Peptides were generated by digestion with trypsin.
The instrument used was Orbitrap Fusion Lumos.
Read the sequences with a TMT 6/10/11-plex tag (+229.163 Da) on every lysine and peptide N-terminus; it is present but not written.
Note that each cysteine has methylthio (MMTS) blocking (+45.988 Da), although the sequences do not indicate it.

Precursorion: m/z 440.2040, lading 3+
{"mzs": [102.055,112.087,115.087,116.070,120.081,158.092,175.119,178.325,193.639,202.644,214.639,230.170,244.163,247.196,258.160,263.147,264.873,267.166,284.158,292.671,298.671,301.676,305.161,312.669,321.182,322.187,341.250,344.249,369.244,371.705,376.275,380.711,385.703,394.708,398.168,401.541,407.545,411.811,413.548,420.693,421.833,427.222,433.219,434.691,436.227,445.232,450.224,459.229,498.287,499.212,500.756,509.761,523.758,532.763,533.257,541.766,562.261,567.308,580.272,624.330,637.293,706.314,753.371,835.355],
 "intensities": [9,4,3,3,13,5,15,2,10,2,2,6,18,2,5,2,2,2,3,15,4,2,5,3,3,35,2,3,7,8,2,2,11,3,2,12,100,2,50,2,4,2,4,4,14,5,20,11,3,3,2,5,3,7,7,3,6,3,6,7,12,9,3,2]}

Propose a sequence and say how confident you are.
RES(ph)GEEFR - high

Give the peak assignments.
102.055 Imm-E
112.087 Imm-R-NH3
120.081 Imm-F
158.092 y1-NH3
175.119 y1
193.639 b1(2+)
230.170 whole tag
258.160 b2(2+)
292.671 b3-H3PO4(2+)
305.161 y2-NH3
321.182 b4-H3PO4(2+)
322.187 y2
385.703 b5-H3PO4(2+)
407.545 precursor-H3PO4(3+)
433.219 y3-H2O
434.691 b5(2+)
450.224 b6-H3PO4(2+)
498.287 b2-NH3
499.212 b6(2+)
523.758 b7-H3PO4(2+)
562.261 y4-H2O
580.272 y4
637.293 y5
706.314 y6-H3PO4
835.355 y7-H3PO4